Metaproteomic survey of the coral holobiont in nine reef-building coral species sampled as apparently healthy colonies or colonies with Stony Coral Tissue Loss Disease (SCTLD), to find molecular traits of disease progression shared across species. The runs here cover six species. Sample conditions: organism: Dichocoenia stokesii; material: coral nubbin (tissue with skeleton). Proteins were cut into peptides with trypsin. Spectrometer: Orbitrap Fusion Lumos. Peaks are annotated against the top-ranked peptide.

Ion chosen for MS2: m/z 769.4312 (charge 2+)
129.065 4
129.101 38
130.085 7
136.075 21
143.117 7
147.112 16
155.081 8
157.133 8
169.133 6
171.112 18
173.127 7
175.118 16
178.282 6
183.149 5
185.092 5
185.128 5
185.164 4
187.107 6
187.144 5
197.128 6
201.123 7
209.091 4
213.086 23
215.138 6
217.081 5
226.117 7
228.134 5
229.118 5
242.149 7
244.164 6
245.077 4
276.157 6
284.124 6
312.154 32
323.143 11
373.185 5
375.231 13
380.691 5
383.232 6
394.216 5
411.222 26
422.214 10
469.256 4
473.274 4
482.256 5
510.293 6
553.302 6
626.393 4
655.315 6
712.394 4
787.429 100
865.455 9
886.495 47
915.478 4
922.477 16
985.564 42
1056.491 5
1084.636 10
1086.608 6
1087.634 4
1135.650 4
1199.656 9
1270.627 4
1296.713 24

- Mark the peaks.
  {"787.429": "y7", "886.495": "y8", "985.564": "y9", "312.154": "internal-PDV", "411.222": "internal-PDVV", "1296.713": "y12", "213.086": "internal-PD", "171.112": "b2", "175.118": "y1", "375.231": "y3", "1084.636": "y10", "1199.656": "y11", "242.149": "b3", "201.123": "internal-TV", "143.117": "a2", "173.127": "internal-TV-CO", "510.293": "internal-PDVVV", "284.124": "internal-APD", "169.133": "internal-VP-CO", "197.128": "internal-VP", "553.302": "b6", "394.216": "y7(2+)", "185.092": "internal-PD-CO", "217.081": "internal-DT"}

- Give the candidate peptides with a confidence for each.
  * VAAPDVVVPTVDTVR: 0.99

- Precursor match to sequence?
  The calculated m/z comes out at 769.4329, for an error of -2.2 ppm.

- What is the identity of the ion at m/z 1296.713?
  mz=1296.713; ion=y12; description=the last 12 residues (PDVVVPTVDTVR), charge 1+